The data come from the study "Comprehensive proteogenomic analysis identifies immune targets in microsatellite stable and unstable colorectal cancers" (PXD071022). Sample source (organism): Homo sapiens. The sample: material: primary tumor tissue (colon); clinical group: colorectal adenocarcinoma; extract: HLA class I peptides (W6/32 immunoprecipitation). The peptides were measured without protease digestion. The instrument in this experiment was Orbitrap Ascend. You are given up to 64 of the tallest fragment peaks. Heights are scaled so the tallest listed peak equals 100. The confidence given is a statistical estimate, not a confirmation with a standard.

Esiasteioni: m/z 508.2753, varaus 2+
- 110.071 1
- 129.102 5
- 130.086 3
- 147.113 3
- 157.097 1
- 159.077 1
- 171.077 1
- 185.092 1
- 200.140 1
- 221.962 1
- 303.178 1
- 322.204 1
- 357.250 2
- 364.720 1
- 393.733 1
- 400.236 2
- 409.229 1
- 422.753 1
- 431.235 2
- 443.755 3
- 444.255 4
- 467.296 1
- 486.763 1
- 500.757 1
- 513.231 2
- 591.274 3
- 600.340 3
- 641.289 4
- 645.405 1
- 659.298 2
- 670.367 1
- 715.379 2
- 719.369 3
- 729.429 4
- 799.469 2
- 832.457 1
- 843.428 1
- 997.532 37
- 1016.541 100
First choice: ESAKDQPLK, good, 90%
Formula: C43H74N12O16
Theoretical neutral mass: 1014.5346 Da
Intensity explained: 15%
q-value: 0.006
Source protein: A-kinase anchor protein 11 (AKAP11, Q9UKA4)
Organism: Homo sapiens
Measured neutral mass: 1014.536 Da
Residues whose order the peaks leave open: D5-Q6, P7-L8
Assignments: {"129.102": "y1-H2O", "130.086": "y1-NH3", "147.113": "y1", "357.250": "y3", "364.720": "y6^2", "400.236": "y7^2", "443.755": "y8^2", "467.296": "y4-H2O", "513.231": "b5-H2O", "600.340": "y5", "641.289": "b6-H2O", "659.298": "b6", "799.469": "y7"}